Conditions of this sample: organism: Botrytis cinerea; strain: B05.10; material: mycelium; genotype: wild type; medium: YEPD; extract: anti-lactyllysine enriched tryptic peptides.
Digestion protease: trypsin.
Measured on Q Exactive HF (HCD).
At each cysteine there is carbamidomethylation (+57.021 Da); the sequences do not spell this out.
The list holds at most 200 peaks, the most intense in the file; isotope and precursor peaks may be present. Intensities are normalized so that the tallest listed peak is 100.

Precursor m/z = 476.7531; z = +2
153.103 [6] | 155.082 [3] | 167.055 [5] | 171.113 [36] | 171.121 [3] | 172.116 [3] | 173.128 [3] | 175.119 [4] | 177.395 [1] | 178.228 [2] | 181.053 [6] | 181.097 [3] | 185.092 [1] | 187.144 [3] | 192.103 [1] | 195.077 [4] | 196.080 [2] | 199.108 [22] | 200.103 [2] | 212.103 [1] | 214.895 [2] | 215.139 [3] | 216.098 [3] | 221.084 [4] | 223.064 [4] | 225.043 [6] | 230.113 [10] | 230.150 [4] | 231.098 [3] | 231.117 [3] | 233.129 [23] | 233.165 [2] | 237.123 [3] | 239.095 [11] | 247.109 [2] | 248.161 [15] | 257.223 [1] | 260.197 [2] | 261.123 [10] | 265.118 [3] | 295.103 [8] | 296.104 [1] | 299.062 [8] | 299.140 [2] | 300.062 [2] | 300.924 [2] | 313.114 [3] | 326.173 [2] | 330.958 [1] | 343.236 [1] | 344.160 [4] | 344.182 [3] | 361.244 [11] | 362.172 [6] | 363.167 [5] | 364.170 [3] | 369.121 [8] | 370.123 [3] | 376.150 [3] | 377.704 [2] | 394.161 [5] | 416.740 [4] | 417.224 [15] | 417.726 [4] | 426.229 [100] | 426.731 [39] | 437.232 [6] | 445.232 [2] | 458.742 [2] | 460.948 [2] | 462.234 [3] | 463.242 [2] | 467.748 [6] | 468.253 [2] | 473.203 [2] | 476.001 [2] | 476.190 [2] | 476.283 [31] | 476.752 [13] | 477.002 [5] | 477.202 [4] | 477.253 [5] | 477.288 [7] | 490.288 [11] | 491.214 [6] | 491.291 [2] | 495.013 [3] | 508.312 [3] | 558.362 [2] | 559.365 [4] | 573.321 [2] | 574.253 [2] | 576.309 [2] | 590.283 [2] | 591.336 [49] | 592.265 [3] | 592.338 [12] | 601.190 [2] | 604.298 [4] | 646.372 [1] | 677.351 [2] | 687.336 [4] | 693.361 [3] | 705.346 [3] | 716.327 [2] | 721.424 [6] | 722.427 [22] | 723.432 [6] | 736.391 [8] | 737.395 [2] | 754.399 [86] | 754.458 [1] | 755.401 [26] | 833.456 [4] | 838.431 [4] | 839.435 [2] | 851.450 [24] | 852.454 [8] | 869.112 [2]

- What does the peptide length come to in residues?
  Residues: 8.

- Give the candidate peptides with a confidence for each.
  TPYTELTK, confident

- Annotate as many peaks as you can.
  * 171.113 = a2
* 172.116 = a2+i
* 181.097 = b2-18
* 187.144 = internal LT-28
* 199.108 = b2
* 215.139 = internal LT
* 230.150 = y2-18
* 231.098 = internal TE
* 233.129 = internal PY-28
* 237.123 = internal YT-28
* 247.109 = internal YT-18
* 248.161 = y2
* 261.123 = internal PY
* 265.118 = internal YT
* 326.173 = internal TEL-18
* 343.236 = y3-18
* 344.160 = b3-18
* 344.182 = internal TEL
* 361.244 = y3
* 362.172 = b3
* 376.150 = internal YTE-18
* 377.704 = y6^2
* 394.161 = internal YTE
* 417.224 = y7-18^2
* 417.726 = y7-18^2+i
* 426.229 = y7^2
* 426.731 = y7^2+i
* 445.232 = internal TELT
* 467.748 = precursor-18^2
* 468.253 = precursor-18^2+i
* 476.752 = precursor^2
* 477.253 = precursor^2+i
* 490.288 = y4
* 491.214 = internal PYTE
* 491.291 = y4+i
* 573.321 = y5-18
* 574.253 = b5-18
* 591.336 = y5
* 592.265 = b5
* 592.338 = y5+i
* 604.298 = internal PYTEL
* 677.351 = a6
* 687.336 = b6-18
* 705.346 = b6
* 736.391 = y6-18
* 737.395 = y6-18+i
* 754.399 = y6
* 755.401 = y6+i
* 851.450 = y7
* 852.454 = y7+i

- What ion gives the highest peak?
  The ion at m/z 426.229 is y7^2, corresponding to the last 7 residues (PYTELTK), charge 2+.

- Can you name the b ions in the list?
  b2, b3, b5 and b6.